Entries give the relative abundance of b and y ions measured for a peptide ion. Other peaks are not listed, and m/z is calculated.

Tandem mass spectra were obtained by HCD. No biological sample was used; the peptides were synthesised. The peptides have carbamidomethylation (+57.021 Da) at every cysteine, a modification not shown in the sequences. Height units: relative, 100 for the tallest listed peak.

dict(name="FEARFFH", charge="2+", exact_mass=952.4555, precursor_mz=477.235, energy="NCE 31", peakList=[(156.077,100,"y1"),(277.118,12,"b2"),(303.145,8,"y2"),(339.180,21,"y5++"),(348.155,3,"b3"),(403.701,6,"y6++"),(450.214,5,"y3"),(504.257,17,"b4"),(606.315,5,"y4"),(651.325,26,"b5"),(677.352,58,"y5"),(798.393,47,"b6"),(806.394,47,"y6")])

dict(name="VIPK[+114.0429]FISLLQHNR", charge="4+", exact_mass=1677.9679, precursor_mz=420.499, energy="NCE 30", peakList=[(175.119,10,"y1"),(213.160,31,"b2"),(213.614,14,"y3++"),(277.643,5,"y4++"),(289.162,21,"y2"),(334.185,21,"y5++"),(390.727,7,"y6++"),(426.221,76,"y3"),(434.243,31,"y7++"),(489.612,69,"y11+++"),(490.785,8,"y8++"),(554.279,100,"y4"),(564.320,10,"y9++"),(667.363,57,"y5"),(685.389,6,"y10++"),(780.448,7,"y6"),(867.480,14,"y7"),(1127.632,3,"y9")])

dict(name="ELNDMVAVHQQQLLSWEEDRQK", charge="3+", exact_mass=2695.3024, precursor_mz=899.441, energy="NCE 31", peakList=[(147.113,11,"y1"),(243.134,30,"b2"),(357.177,7,"b3"),(402.696,7,"y6++"),(431.272,39,"y3"),(472.204,12,"b4"),(495.736,8,"y7++"),(539.252,17,"y8++"),(546.299,11,"y4"),(595.794,6,"y9++"),(603.244,7,"b5"),(675.342,26,"y5"),(716.365,8,"y11++"),(780.394,9,"y12++"),(804.385,36,"y6"),(844.424,23,"y13++"),(912.953,73,"y14++"),(962.487,26,"y15++"),(990.464,40,"y7"),(998.006,80,"y16++"),(1047.540,39,"y17++"),(1077.496,100,"y8"),(1113.060,28,"y18++"),(1170.574,24,"y19++"),(1190.580,54,"y9"),(1227.595,38,"y20++"),(1303.664,21,"y10"),(1431.723,18,"y11"),(1559.781,18,"y12"),(1687.840,11,"y13"),(1824.899,12,"y14")])

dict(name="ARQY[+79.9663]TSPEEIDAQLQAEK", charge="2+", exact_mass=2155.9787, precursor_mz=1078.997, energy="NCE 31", peakList=[(147.113,37,"y1"),(228.146,19,"b2"),(276.155,34,"y2"),(347.193,100,"y3"),(475.251,70,"y4"),(571.729,34,"b9++"),(588.335,67,"y5"),(599.234,15,"b4"),(628.271,9,"b10++"),(685.785,35,"b11++"),(700.281,23,"b5"),(716.394,22,"y6"),(721.303,40,"b12++"),(785.333,21,"b13++"),(787.313,40,"b6"),(841.875,23,"b14++"),(902.458,48,"y8"),(941.423,7,"b16++"),(1005.944,9,"b17++"),(1013.409,38,"b8"),(1015.542,26,"y9"),(1142.451,75,"b9"),(1144.584,9,"y10"),(1255.535,54,"b10"),(1370.562,96,"b11"),(1441.599,31,"b12"),(1569.658,41,"b13"),(1682.742,26,"b14"),(1810.801,9,"b15")])

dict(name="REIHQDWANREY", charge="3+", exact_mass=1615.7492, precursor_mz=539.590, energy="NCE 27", peakList=[(182.081,8,"y1"),(268.651,20,"b4++"),(286.151,6,"b2"),(332.680,39,"b5++"),(390.193,100,"b6++"),(399.235,17,"b3"),(419.696,5,"y6++"),(467.225,5,"y3"),(483.233,18,"b7++"),(518.752,12,"b8++"),(536.294,88,"b4"),(541.239,14,"y8++"),(575.773,3,"b9++"),(581.268,26,"y4"),(609.768,6,"y9++"),(652.305,53,"y5"),(653.824,2,"b10++"),(664.353,3,"b5"),(666.310,3,"y10++"),(718.345,5,"b11++"),(779.379,17,"b6"),(838.384,52,"y6"),(953.411,44,"y7"),(1081.470,11,"y8")])

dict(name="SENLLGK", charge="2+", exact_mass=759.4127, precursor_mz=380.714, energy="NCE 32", peakList=[(147.113,23,"y1"),(204.134,100,"y2"),(217.082,38,"b2"),(317.218,70,"y3"),(331.125,12,"b3"),(430.302,22,"y4"),(444.209,5,"b4"),(544.345,51,"y5"),(673.388,11,"y6")])

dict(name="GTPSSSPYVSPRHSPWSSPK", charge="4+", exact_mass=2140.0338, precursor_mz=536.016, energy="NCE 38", peakList=[(147.113,24,"y1"),(159.076,25,"b2"),(244.166,100,"y2"),(331.198,24,"y3"),(351.184,22,"y6++"),(418.230,24,"y4"),(542.279,18,"y14+++"),(589.807,29,"y10++"),(604.309,18,"y5"),(633.323,61,"y11++"),(682.857,56,"y12++"),(701.362,28,"y6"),(764.389,40,"y13++"),(769.373,4,"b15++"),(788.394,9,"y7"),(812.915,48,"y14++"),(856.431,11,"y15++"),(899.947,12,"y16++"),(925.453,11,"y8"),(943.463,13,"y17++"),(1178.607,8,"y10"),(1265.639,4,"y11"),(1364.707,3,"y12")])